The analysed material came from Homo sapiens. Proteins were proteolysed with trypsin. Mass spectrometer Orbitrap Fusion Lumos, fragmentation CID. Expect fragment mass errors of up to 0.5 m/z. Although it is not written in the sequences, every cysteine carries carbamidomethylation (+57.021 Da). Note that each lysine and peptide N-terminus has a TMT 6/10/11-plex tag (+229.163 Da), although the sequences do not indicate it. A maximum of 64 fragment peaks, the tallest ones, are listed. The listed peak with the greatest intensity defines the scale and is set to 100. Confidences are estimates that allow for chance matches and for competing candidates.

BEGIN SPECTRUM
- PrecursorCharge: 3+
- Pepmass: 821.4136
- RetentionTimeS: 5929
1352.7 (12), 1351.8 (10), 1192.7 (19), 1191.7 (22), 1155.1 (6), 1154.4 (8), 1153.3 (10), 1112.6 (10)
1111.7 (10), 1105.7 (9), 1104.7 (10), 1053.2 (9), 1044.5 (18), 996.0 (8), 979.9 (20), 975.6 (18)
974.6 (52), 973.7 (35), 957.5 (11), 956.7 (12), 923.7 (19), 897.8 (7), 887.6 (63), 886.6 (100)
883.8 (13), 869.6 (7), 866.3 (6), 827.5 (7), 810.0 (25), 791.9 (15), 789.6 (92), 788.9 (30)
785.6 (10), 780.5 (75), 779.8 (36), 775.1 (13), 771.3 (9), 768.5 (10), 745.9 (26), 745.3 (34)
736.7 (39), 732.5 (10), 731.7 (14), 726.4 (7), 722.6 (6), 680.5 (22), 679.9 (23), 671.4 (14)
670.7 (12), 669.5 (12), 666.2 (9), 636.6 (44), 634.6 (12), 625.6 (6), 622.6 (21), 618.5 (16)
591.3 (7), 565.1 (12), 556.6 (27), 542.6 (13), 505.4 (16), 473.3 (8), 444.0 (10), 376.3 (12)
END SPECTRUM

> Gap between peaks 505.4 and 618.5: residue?
The difference is 113.1, which corresponds to leucine or isoleucine (L/I), residue mass 113.1.

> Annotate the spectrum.
376.3	y1
444.0	y6^2+
473.3	b2
505.4	y2
556.6	b8^2+
618.5	y3
636.6	b9^2+
669.5	b4
679.9	b10^2+
726.4	b5
745.3	y11^2+ or b11^2+
788.9	b12^2+
789.6	y5
827.5	b6
866.3	b14^2+
886.6	y6
887.6	y6 M+1
897.8	y14^2+
956.7	b7-18 or y7-17
973.7	y7
974.6	b7
975.6	b7 M+1
979.9	b16^2+
1104.7	y8
1105.7	y8 M+1
1111.7	b8
1191.7	y9
1192.7	y9 M+1
1351.8	y10

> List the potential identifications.
ENPVGTFHCSMSPGNLEK 99%